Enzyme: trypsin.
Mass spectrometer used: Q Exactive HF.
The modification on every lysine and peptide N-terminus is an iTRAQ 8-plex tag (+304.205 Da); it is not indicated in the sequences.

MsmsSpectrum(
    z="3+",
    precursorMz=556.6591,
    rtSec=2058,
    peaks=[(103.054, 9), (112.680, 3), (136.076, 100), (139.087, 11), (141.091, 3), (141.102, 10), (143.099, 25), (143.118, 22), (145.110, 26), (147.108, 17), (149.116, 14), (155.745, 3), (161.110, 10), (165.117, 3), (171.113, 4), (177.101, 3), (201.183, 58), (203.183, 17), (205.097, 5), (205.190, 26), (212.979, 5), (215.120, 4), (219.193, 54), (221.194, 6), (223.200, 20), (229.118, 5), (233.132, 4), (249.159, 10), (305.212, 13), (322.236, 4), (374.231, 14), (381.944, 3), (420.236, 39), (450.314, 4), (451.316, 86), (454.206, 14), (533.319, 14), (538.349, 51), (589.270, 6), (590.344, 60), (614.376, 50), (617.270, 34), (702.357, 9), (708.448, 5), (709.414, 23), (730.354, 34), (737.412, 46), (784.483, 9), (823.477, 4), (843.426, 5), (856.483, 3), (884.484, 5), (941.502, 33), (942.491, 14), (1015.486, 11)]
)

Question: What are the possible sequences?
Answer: DLGFFGLYK
Confidence: 0.99
Not ruled out: nothing close

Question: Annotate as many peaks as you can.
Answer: 136.076: Y immonium; 143.118: internal LG-CO; 171.113: internal LG; 177.101: internal GF-CO; 205.097: internal GF; 305.212: tag ion; 420.236: b1; 451.316: y1; 533.319: b2; 590.344: b3; 614.376: y2; 709.414: a4; 737.412: b4; 784.483: y4; 856.483: a5; 884.484: b5; 941.502: b6